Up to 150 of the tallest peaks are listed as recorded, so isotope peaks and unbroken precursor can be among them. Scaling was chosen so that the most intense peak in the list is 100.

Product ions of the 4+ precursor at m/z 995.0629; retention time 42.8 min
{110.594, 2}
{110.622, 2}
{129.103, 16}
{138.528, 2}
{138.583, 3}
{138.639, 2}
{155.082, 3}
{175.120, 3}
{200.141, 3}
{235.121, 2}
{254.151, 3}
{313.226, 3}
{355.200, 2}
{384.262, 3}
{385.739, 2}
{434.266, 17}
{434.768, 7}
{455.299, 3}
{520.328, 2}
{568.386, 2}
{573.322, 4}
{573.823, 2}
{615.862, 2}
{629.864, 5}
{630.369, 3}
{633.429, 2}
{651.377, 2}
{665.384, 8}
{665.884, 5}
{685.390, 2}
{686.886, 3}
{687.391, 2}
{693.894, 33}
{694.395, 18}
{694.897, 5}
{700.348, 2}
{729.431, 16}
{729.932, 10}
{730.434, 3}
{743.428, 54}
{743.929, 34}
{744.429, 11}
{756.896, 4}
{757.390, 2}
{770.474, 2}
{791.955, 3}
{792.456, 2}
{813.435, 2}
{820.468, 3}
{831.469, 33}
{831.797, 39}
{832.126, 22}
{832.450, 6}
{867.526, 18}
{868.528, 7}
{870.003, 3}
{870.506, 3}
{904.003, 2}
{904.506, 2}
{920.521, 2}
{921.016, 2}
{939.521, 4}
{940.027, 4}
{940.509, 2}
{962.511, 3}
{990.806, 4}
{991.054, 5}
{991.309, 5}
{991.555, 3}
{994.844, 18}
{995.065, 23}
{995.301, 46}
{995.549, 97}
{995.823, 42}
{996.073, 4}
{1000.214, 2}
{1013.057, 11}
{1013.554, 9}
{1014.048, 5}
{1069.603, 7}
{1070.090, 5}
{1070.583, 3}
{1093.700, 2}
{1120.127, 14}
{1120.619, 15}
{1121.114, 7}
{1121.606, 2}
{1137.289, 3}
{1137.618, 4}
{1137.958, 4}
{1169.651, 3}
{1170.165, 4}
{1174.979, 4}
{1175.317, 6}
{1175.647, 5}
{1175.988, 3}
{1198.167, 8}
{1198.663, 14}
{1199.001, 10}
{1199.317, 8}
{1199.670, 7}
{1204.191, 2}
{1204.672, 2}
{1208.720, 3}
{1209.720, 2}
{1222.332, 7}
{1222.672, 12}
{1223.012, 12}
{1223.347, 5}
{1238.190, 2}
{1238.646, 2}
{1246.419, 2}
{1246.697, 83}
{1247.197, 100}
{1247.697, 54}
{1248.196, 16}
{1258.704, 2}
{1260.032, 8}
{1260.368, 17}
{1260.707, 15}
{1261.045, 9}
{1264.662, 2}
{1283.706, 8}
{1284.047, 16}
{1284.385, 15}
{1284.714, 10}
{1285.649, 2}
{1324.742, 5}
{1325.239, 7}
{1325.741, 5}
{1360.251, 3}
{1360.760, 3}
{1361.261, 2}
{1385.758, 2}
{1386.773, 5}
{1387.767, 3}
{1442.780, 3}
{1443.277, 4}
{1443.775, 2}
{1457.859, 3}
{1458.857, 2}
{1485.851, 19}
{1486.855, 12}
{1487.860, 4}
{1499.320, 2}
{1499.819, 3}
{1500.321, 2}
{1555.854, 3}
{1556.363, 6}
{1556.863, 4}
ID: KALAAIYREELAGVPGVTLFATRPEDDIIPHIFVVR, 99%
Modified residues: none
Theoretical neutral mass: 3976.1938 Da
Mass error: +7.2 ppm
Explained intensity: 76%
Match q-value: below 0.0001
Protein: Aminotransferase, DegT/DnrJ/EryC1/StrS family (DVU_0075, Q72FY8)
Protein positions: 265-300
Organism: Nitratidesulfovibrio vulgaris
Peak assignments:
mz,ion
155.082,internal-PG
175.120,y1
200.141,b2
235.121,internal-PH
254.151,internal-GVP
313.226,b3
355.200,internal-PGVT
384.262,b4
385.739,y6++
434.266,y7++
434.768,y7++ iso1
455.299,b5
520.328,y4
568.386,b6
573.322,b10++
573.823,b10++ iso1
629.864,b11++
630.369,b11++ iso1
665.384,b12++
665.884,b12++ iso1
685.390,b13-NH3++
693.894,b13++
694.395,b13++ iso1
694.897,b13++ iso2
743.428,b14++
743.929,b14++ iso1
744.429,b14++ iso2
770.474,y6
791.955,b15++
792.456,b15++ iso1
820.468,b16++
831.469,y22+++
831.797,y22+++ iso1
832.126,y22+++ iso2
867.526,y7
868.528,y7 iso1
870.003,b17++
870.506,b17++ iso1
904.003,y15++
904.506,y15++ iso1
920.521,b18++
921.016,b18++ iso1
939.521,y16++
940.027,y16++ iso1
990.806,precursor-NH3++++
991.054,precursor-NH3++++ iso1
991.309,precursor-NH3++++ iso2
991.555,precursor-NH3++++ iso3
995.065,precursor++++
1013.057,y17++
1013.554,y17++ iso1
1014.048,y17++ iso2
1069.603,y18++
1093.700,y9
1120.127,y19++
1120.619,y19++ iso1
1121.114,y19++ iso2
1121.606,y19++ iso3
1137.289,y30+++
1137.618,y30+++ iso1
1137.958,y30+++ iso2
1169.651,y20++
1174.979,y31+++
1175.317,y31+++ iso1
1175.647,y31+++ iso2
1175.988,y31+++ iso3
1198.167,y21++
1198.663,y32+++
1199.001,y32+++ iso1
1208.720,y10
1209.720,y10 iso1
1222.332,y33+++
1222.672,y33+++ iso1
1223.012,y33+++ iso2
1223.347,y33+++ iso3
1246.697,y22++
1247.197,y22++ iso1
1247.697,y22++ iso2
1248.196,y22++ iso3
1260.032,y34+++
1260.368,y34+++ iso1
1260.707,y34+++ iso2
1261.045,y34+++ iso3
1283.706,y35+++
1284.047,y35+++ iso1
1284.385,y35+++ iso2
1284.714,y35+++ iso3
1324.742,y24++
1325.239,y24++ iso1
1325.741,y24++ iso2
1360.251,y25++
1360.760,y25++ iso1
1361.261,y25++ iso2
1386.773,b13
1387.767,b13 iso1
1442.780,b27++
1443.277,b27++ iso1
1443.775,b27++ iso2
1457.859,a14
1458.857,a14 iso1
1485.851,b14
1486.855,b14 iso1
1487.860,b14 iso2
1499.320,b28++
1499.819,b28++ iso1
1500.321,b28++ iso2
1555.854,b29++
1556.363,b29++ iso1
1556.863,b29++ iso2

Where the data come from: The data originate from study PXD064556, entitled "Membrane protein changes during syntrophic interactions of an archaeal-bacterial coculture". The study's record names Nitratidesulfovibrio vulgaris str. Hildenborough and Methanococcus maripaludis S2. Conditions of this sample: material: whole cells; medium: CCMA medium, anaerobic, 37 °C; time: stationary phase. Digestion enzyme: trypsin. The measurements used Orbitrap Exploris 480 as the mass spectrometer and HCD for fragmentation.